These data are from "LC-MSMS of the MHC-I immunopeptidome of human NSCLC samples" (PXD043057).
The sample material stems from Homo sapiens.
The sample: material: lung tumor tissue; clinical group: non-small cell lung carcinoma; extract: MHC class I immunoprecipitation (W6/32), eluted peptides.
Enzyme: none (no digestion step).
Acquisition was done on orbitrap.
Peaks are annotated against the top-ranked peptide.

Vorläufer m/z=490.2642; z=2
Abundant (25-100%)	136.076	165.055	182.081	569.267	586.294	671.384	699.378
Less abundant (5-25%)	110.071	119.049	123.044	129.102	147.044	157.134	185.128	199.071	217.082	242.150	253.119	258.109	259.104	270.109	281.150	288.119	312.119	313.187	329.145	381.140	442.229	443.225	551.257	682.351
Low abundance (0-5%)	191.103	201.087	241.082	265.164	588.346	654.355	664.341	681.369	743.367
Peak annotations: 182.081 y1; 281.150 y2; 586.294 b6; 699.378 b7; 569.267 b6-NH3; 681.369 b7-H2O; 682.351 b7-NH3; 671.384 a7; 259.104 internal-SGN; 136.076 Imm-Y
Candidate peptides: {"KQASGNIVY": "90%"}
PTMs: none
Calculated mass: 978.5134 Da
Intensity explained: 55%
From protein: Gamma-interferon-inducible protein 16 (IFI16, Q16666)
Residues: 309-317
Organism: Homo sapiens
Order not fixed by the main ion series: K1-N6